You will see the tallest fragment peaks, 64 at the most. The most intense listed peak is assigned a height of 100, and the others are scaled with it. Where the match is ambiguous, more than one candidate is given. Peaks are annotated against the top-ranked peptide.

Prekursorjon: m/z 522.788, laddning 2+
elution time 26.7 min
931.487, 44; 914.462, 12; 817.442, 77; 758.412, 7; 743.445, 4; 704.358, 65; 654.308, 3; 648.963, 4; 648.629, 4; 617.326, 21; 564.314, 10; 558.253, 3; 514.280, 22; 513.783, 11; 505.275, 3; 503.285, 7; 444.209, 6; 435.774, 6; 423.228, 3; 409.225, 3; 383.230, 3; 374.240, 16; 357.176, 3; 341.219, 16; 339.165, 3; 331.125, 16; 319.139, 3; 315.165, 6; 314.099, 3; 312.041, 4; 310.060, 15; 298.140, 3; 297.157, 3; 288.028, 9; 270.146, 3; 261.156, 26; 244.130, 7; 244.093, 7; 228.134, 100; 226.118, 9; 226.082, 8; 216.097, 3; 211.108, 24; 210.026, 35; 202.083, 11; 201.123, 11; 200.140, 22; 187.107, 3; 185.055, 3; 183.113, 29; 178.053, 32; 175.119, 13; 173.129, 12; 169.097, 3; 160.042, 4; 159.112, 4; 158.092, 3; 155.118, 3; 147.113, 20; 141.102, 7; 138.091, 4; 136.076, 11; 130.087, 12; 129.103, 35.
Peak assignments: 129.103 (y1-H2O) | 130.087 (y1-NH3) | 147.113 (y1) | 173.129 (int(LS-CO)) | 183.113 (int(LS-H2O)) | 200.140 (a2) | 201.123 (int(LS)) | 202.083 (int(SN)) | 211.108 (b2-NH3) | 216.097 (int(NE-CO)) | 226.082 (int(NE-H2O)) | 228.134 (b2) | 244.093 (int(NE)) | 244.130 (y2-NH3) | 261.156 (y2) | 297.157 (int(NLS-H2O)) | 315.165 (int(NLS)) | 331.125 (int(SNE)) | 339.165 (int(NEL-H2O)) | 341.219 (b3) | 357.176 (int(NEL)) | 374.240 (y3) | 409.225 (y7^2+) | 444.209 (int(LSNE)) | 503.285 (y4) | 513.783 (parent-H2O^2+) | 514.280 (parent-NH3^2+) | 617.326 (y5) | 654.308 (b6-NH3) | 704.358 (y6) | 817.442 (y7) | 914.462 (y8-NH3) | 931.487 (y8)
Assignment: INLSNELNK [99%]
Modifications: none; Elemental formula: C44H77N13O16; Monoisotopic mass: 1043.5611 Da; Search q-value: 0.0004; Protein's organism: Dictyostelium discoideum; Neutral mass: 1043.561 Da

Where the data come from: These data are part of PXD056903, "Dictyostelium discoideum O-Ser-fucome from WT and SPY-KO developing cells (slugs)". This one is from Dictyostelium discoideum. O-fucosylated proteins of Dictyostelium discoideum slugs were captured by immunoprecipitation with anti-O-Ser-fucose antibodies. Wild-type AX3 was compared with a spy knockout lacking the O-fucosyltransferase, using three biological replicates with three technical replicates each. The sample: strain: AX3; genotype: wild type; treatment: immunoprecipitation with anti-O-Ser-fucose antibody; extract: anti-FOS immunoprecipitate. Proteins were subjected to digestion with trypsin. The measurements used Q Exactive Plus as the mass spectrometer and HCD for fragmentation.